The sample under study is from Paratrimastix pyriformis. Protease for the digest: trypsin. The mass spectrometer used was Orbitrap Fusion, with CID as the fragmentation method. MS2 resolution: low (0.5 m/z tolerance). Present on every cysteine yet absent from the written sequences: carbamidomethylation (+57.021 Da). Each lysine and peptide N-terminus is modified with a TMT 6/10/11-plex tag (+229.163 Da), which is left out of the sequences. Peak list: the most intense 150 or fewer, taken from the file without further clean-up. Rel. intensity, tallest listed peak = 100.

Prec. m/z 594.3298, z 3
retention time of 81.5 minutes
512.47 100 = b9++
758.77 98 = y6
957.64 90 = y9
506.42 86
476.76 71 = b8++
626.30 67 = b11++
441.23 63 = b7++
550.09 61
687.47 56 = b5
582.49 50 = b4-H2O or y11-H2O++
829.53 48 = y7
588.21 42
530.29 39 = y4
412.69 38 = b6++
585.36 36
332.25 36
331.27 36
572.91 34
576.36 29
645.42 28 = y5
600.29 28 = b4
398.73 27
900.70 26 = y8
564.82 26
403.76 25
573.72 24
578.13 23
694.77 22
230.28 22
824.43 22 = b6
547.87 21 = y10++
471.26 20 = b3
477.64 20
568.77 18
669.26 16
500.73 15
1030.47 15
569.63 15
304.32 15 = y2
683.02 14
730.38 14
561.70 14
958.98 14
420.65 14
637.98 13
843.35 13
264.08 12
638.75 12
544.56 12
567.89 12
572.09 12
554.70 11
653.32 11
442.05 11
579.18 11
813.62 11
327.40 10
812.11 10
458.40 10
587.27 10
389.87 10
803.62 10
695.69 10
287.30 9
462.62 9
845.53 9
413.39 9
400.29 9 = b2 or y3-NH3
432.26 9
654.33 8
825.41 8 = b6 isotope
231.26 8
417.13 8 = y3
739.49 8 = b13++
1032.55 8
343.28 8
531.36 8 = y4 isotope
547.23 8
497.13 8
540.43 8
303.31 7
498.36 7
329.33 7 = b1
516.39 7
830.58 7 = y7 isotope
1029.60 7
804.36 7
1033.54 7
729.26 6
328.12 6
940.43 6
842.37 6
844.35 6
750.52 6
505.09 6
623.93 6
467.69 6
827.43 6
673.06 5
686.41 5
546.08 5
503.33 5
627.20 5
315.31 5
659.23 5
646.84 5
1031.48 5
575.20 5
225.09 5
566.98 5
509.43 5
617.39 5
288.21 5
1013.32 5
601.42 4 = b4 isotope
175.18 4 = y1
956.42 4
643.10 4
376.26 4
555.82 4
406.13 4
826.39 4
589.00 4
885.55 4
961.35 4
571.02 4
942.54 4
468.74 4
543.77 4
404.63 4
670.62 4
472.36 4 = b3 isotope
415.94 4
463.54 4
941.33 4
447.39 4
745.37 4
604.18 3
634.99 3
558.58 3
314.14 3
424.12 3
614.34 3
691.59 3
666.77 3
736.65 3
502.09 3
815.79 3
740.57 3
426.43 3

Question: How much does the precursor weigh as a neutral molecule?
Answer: That works out to 1779.968 Da: (m/z − 1.00728) × 3.

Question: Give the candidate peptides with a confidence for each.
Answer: {"VAAESHGAAIDLIER": "99%"}

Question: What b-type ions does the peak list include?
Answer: b1, b3, b4, b5, b6, b7, b8, b9, b11 and b13.